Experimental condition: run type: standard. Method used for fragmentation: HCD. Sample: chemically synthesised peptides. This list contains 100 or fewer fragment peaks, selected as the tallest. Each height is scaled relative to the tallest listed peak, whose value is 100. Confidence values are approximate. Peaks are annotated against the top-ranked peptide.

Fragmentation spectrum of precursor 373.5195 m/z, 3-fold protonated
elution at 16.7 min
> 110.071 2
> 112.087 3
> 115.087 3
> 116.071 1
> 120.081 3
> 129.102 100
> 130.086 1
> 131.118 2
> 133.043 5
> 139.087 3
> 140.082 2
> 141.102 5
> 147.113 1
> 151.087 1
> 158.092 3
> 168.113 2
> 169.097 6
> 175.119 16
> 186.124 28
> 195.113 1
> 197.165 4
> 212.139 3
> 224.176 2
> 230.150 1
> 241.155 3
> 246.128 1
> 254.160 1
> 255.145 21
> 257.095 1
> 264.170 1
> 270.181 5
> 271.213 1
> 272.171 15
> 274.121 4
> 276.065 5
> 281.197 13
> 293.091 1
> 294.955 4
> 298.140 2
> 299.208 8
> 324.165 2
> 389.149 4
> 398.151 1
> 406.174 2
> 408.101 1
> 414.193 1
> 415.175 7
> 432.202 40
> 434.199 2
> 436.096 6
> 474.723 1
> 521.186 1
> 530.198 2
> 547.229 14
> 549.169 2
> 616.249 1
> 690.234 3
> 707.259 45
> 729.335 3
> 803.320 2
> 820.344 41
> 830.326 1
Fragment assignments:
* 175.119 = y1
* 272.171 = y2
* 432.202 = y3
* 547.229 = y4
* 274.121 = y4++
* 707.259 = y5
* 820.344 = y6
* 474.723 = y7++
* 299.208 = b3
* 158.092 = y1-NH3
* 254.160 = y2-H2O
* 255.145 = y2-NH3
* 414.193 = y3-H2O
* 415.175 = y3-NH3
* 530.198 = y4-NH3
* 690.234 = y5-NH3
* 803.320 = y6-NH3
* 281.197 = b3-H2O
* 141.102 = b3-H2O++
* 271.213 = a3
* 186.124 = internal GK
* 276.065 = internal C[+57.0215]D
* 389.149 = internal LC[+57.0215]D
* 436.096 = internal C[+57.0215]DC[+57.0215]
* 112.087 = R-NH3 immonium
* 133.043 = C(cam) immonium
Ranked matches:
1. IGKLC[+57.0215]DC[+57.0215]PR, 99%
Elemental formula: C45H79N15O14S2
Intensity explained: 63%
Cleavages seen: 7 of 8
Observed mass: 1117.537 Da
Order taken from the database: I1-G2